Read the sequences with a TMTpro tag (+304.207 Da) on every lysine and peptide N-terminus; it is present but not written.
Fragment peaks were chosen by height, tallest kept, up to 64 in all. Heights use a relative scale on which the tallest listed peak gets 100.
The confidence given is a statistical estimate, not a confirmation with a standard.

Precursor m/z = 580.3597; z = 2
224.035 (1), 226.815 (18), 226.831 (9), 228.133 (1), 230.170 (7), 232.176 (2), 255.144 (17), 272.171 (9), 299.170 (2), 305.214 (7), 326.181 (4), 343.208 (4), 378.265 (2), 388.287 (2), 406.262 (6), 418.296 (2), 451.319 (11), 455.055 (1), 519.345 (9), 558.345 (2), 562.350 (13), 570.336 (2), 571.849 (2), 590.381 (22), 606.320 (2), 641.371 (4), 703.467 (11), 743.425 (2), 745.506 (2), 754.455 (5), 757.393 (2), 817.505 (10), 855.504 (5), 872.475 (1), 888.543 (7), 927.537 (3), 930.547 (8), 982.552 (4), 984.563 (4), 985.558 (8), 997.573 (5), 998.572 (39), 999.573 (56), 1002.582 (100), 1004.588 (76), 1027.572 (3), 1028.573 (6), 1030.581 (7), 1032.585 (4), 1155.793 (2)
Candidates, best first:
* TIALNAPR | 0.95
Formula: C45[13C]7H91N13[15N]2O14
Calculated monoisotopic mass: 1158.7045 Da
Precursor mass error: +0.3 ppm
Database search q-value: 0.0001
Source protein: Conserved hypothetical iron-regulated protein (Bd2410, Q6MKI0)
Position in protein: 162-169
Precursor neutral mass: 1158.705 Da
What each peak is:
224.035 1 unassigned
226.815 18 unassigned
226.831 9 unassigned
228.133 1 unassigned
230.170 7 unassigned
232.176 2 unassigned
255.144 17 y2-NH3+
272.171 9 y2+
299.170 2 internal-ALN
305.214 7 intact tag
326.181 4 y3-NH3+
343.208 4 y3+
378.265 2 a1+
388.287 2 unassigned
406.262 6 b1+
418.296 2 unassigned
451.319 11 unassigned
455.055 1 unassigned
519.345 9 b2+
558.345 2 unassigned
562.350 13 unassigned
570.336 2 y5+
571.849 2 parent-NH3++
590.381 22 b3+
606.320 2 unassigned
641.371 4 y6+
703.467 11 b4+
743.425 2 unassigned
745.506 2 unassigned
754.455 5 y7+
757.393 2 unassigned
817.505 10 b5+
855.504 5 unassigned
872.475 1 unassigned
888.543 7 b6+
927.537 3 unassigned
930.547 8 unassigned
982.552 4 unassigned
984.563 4 unassigned
985.558 8 unassigned
997.573 5 unassigned
998.572 39 unassigned
999.573 56 unassigned
1002.582 100 unassigned
1004.588 76 unassigned
1027.572 3 unassigned
1028.573 6 unassigned
1030.581 7 unassigned
1032.585 4 unassigned
1155.793 2 unassigned

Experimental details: The specimen is from Bdellovibrio bacteriovorus HD100. Sample details: strain: HD100 and K-12 MG1655; material: cell pellet; genotype: wild type; medium: Ca/HEPES buffer. Proteolysis: trypsin. The spectra were recorded on Orbitrap Fusion Lumos.